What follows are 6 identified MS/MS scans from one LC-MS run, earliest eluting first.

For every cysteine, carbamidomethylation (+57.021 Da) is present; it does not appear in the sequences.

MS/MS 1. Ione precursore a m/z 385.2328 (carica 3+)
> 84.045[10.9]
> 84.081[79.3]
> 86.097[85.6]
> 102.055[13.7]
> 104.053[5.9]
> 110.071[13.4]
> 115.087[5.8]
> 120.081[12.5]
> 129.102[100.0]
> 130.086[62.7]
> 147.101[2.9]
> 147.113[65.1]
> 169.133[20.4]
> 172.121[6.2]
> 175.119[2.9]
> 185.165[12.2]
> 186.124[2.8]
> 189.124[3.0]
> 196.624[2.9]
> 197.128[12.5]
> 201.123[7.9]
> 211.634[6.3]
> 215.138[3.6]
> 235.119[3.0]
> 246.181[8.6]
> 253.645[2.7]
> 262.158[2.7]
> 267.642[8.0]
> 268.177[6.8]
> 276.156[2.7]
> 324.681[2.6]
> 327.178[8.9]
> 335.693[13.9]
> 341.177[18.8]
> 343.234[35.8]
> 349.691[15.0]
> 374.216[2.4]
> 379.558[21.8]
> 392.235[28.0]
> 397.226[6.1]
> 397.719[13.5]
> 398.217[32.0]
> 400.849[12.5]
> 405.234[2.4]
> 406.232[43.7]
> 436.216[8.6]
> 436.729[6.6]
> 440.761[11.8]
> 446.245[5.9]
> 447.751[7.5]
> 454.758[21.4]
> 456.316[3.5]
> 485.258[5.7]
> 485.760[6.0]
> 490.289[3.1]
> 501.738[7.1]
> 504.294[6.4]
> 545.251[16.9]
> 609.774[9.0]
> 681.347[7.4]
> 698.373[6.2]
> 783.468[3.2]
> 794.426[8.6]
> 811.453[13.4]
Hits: {"KRHEFIPVK": "99%"}
Modifications: none | Formula: C54H88N16O12 | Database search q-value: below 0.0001 | Protein match: Bifunctional lysine-specific demethylase and histidyl-hydroxylase (NEMVEDRAFT_v1g216486, A7SRW4) | Protein's organism: Nematostella vectensis
Peak labels: y1 = 147.113, y2 = 246.181, y3 = 343.234, y3²⁺ = 172.121, y4 = 456.316, b3²⁺ = 211.634, b4²⁺ = 276.156, b5 = 698.373, b5²⁺ = 349.691, b6 = 811.453, b6²⁺ = 406.232, b7²⁺ = 454.758, b8²⁺ = 504.294, y1-H2O = 129.102, y1-NH3 = 130.086, b2-NH3 = 268.177, b3-NH3 = 405.234, b4-NH3²⁺ = 267.642, b5-NH3 = 681.347, b5-NH3²⁺ = 341.177, b6-NH3 = 794.426, b6-H2O²⁺ = 397.226, b6-NH3²⁺ = 397.719, b7-NH3²⁺ = 446.245, prec-NH3³⁺ = 379.558, int PV-CO = 169.133, int PV = 197.128, immonium E-H2O = 84.045, immonium K-NH3 = 84.081, immonium L/I = 86.097, immonium E = 102.055, immonium H = 110.071, immonium F = 120.081

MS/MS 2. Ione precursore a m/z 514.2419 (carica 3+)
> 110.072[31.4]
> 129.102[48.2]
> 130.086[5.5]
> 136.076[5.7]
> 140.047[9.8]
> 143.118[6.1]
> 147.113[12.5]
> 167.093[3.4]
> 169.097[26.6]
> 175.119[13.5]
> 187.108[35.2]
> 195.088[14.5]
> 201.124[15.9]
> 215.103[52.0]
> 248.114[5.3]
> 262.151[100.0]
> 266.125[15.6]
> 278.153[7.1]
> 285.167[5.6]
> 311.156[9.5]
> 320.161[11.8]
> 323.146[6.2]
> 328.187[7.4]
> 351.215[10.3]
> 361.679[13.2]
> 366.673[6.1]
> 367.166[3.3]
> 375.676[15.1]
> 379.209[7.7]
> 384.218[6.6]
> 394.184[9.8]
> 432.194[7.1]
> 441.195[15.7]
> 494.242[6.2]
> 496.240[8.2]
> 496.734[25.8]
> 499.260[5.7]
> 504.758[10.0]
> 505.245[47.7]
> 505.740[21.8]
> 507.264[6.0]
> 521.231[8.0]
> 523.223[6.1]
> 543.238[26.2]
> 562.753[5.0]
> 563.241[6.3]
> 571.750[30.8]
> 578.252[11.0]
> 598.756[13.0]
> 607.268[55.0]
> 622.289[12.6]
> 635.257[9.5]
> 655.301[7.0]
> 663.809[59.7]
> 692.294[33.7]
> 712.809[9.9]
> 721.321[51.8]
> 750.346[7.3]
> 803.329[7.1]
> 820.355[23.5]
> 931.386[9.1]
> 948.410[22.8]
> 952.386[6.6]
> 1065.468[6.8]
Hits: {"VDIAGHQQGGGGSDSR": "99%"}
Modifications: none | Formula: C60H97N23O25 | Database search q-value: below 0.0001 | Protein match: RRM domain-containing protein (NEMVEDRAFT_v1g238031, A7RG78) | Protein's organism: Nematostella vectensis
Peak labels: y1 = 175.119, y2 = 262.151, y5 = 521.231, y6 = 578.252, y8 = 692.294, y9 = 820.355, y10 = 948.410, y11²⁺ = 543.238, y12²⁺ = 571.750, y13²⁺ = 607.268, y14²⁺ = 663.809, y15²⁺ = 721.321, b2 = 215.103, b3 = 328.187, y9-NH3 = 803.329, y10-NH3 = 931.386, y12-NH3²⁺ = 563.241, y13-NH3²⁺ = 598.756, y14-NH3²⁺ = 655.301, y15-NH3²⁺ = 712.809, a2 = 187.108, int GH-CO = 167.093, int GH = 195.088, int HQ = 266.125, int GHQ = 323.146, int IAGH = 379.209, int HQQ = 394.184, immonium H = 110.072

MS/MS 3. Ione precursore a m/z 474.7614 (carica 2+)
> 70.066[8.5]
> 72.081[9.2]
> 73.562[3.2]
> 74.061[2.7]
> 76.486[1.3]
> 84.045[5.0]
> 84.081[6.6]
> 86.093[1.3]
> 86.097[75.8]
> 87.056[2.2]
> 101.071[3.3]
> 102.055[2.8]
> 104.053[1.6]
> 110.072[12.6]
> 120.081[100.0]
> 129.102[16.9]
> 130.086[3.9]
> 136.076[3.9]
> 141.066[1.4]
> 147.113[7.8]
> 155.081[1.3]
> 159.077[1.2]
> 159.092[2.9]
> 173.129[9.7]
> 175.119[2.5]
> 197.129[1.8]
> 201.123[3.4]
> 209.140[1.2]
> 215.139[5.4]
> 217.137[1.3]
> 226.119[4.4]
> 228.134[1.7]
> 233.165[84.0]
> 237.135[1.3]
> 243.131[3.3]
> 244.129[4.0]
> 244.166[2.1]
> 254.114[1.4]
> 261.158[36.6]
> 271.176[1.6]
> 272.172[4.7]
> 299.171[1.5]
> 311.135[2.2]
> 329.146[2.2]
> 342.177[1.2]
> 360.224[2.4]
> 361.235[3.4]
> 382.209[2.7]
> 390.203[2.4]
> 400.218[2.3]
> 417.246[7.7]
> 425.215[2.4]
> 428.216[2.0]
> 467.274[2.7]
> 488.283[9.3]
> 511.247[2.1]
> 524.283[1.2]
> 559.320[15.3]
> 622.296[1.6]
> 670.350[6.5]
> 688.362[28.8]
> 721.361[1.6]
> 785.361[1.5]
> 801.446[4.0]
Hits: {"FLEAAGVNK": "99%"}
Modifications: none | Formula: C43H69N11O13 | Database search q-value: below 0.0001
Peak labels: y1 = 147.113, y3 = 360.224, y4 = 417.246, y5 = 488.283, y6 = 559.320, y8 = 801.446, b2 = 261.158, b3 = 390.203, b7 = 688.362, y1-H2O = 129.102, y1-NH3 = 130.086, y2-NH3 = 244.129, y4-NH3 = 400.218, b7-H2O = 670.350, a2 = 233.165, int AGV = 228.134, int AAGV = 299.171, int EAAG = 329.146, int AGVN = 342.177, immonium V = 72.081, immonium E-H2O = 84.045, immonium K-NH3 = 84.081, immonium L/I = 86.097, immonium N = 87.056, immonium E = 102.055, immonium F = 120.081

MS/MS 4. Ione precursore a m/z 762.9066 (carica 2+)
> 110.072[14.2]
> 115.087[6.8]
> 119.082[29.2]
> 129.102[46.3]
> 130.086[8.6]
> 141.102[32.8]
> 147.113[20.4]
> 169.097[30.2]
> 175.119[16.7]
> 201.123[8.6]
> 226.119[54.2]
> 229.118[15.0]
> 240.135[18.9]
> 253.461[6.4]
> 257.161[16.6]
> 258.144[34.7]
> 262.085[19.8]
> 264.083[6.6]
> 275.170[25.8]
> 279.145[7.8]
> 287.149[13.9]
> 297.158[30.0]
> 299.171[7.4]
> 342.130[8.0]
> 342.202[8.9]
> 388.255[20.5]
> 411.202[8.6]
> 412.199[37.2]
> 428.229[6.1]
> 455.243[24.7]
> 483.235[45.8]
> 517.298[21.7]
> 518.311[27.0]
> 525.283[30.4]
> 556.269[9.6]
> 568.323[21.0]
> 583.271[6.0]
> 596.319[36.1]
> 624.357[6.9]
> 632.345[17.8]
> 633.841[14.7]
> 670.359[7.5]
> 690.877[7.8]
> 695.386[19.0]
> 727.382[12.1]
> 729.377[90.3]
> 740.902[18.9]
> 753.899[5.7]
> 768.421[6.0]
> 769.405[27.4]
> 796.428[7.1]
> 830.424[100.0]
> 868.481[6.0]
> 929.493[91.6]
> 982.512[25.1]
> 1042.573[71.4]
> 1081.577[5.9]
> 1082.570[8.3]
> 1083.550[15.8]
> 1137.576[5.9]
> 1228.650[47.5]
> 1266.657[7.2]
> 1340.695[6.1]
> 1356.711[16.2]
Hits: {"APQWLVTPDEIQK": "99%"}
Modifications: none | Formula: C70H109N17O21 | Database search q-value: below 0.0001 | Protein match: Dimethylglycine dehydrogenase, mitochondrial (NEMVEDRAFT_v1g243380, A7S7H8) | Protein's organism: Nematostella vectensis
Peak labels: y1 = 147.113, y2 = 275.170, y3 = 388.255, y4 = 517.298, y6 = 729.377, y7 = 830.424, y8 = 929.493, y9 = 1042.573, y10 = 1228.650, y11 = 1356.711, y12²⁺ = 727.382, b2 = 169.097, b3 = 297.158, b4 = 483.235, b5 = 596.319, b6 = 695.386, b7 = 796.428, y1-H2O = 129.102, y1-NH3 = 130.086, y2-H2O = 257.161, y2-NH3 = 258.144, b3-H2O = 279.145, a2 = 141.102, a4 = 455.243, a5 = 568.323, prec-H2O²⁺ = 753.899, int VT = 201.123, int PQ = 226.119, int PDE = 342.130, int PQW = 412.199, int QWL = 428.229, int PQWL = 525.283, int PDEIQ = 583.271

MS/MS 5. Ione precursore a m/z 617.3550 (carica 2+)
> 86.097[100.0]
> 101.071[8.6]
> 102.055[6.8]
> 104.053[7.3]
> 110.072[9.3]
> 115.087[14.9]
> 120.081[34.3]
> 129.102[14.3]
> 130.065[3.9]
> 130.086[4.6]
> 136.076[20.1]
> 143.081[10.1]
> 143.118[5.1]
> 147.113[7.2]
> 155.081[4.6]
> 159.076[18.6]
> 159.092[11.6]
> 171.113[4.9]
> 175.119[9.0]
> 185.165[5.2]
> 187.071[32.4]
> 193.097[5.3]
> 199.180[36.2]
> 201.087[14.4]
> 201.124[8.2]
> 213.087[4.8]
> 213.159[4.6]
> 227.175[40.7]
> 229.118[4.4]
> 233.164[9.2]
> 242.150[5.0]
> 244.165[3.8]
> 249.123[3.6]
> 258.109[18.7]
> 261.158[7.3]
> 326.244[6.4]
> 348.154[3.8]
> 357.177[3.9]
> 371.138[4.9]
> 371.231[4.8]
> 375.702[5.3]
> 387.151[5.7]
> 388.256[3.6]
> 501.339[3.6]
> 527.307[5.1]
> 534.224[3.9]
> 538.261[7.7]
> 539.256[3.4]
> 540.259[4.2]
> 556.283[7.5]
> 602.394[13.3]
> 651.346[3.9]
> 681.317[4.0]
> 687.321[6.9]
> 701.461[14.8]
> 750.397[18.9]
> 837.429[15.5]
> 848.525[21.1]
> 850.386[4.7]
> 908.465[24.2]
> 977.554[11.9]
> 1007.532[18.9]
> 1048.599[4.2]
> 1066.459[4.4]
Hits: {"LLVASPLSMFR": "99%"}
Modifications: none | Formula: C57H96N14O14S | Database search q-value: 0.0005 | Protein match: Aladin seven-bladed propeller domain-containing protein (NEMVEDRAFT_v1g183365, A7RYA9) | Protein's organism: Nematostella vectensis
Peak labels: y1 = 175.119, y4 = 540.259, y6 = 750.397, y6²⁺ = 375.702, y7 = 837.429, y8 = 908.465, y9 = 1007.532, b2 = 227.175, b3 = 326.244, a2 = 199.180, int VA-CO = 143.118, int AS = 159.076, int VA = 171.113, int LV-CO = 185.165, int LS = 201.124, int LV = 213.159, int LVAS = 371.231, immonium L/I = 86.097, immonium M = 104.053, immonium F = 120.081
Further peaks fit a co-eluting peptide: DAAEFVTIQLK (2+), giving y1 = 147.113, b2 = 187.071, b3 = 258.109, b4 = 387.151, y3 = 388.256, y4 = 501.339, y7 = 848.525, y9 = 1048.599

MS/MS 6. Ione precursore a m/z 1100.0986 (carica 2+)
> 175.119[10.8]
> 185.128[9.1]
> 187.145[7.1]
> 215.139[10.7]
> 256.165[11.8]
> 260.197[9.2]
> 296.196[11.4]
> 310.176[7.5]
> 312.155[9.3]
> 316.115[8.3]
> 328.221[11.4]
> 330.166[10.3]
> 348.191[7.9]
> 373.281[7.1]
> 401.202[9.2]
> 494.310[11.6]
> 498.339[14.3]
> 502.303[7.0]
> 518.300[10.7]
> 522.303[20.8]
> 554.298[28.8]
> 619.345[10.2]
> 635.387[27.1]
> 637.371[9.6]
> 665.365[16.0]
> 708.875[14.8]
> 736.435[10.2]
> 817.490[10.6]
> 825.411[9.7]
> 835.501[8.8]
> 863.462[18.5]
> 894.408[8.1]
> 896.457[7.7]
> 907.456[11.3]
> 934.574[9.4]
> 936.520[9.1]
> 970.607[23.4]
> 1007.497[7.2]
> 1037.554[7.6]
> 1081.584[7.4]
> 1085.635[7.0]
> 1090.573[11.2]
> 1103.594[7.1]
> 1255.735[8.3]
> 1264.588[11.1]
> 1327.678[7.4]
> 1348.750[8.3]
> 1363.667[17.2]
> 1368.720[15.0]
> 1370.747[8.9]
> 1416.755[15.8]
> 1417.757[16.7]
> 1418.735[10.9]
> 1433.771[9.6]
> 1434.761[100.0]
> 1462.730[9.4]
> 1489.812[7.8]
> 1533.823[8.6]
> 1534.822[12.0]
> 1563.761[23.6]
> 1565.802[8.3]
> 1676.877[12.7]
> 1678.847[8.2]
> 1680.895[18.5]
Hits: {"TLLIQEMDGIDPVLYPILR": "90%"}
Modifications: none | Formula: C101H167N23O29S | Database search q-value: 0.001 | Protein match: Cytoplasmic dynein 2 heavy chain 1 (NEMVEDRAFT_v1g244113, A7SBE7) | Protein's organism: Nematostella vectensis
Peak labels: y1 = 175.119, y4 = 498.339, y8 = 970.607, y9 = 1085.635, y11 = 1255.735, b2 = 215.139, b3 = 328.221, a2 = 187.145
Further peaks fit a co-eluting peptide: ALAYVFVPSNVIAEYVLSSR (2+), giving b2 = 185.128, b3 = 256.165, b5 = 518.300, b6 = 665.365, y9 = 1037.554, y13 = 1434.761, y14 = 1533.823, y15 = 1680.895

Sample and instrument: The sample was sourced from Nematostella vectensis. The peptides come from proteins digested with trypsin. Fragmentation: HCD; instrument: Q Exactive.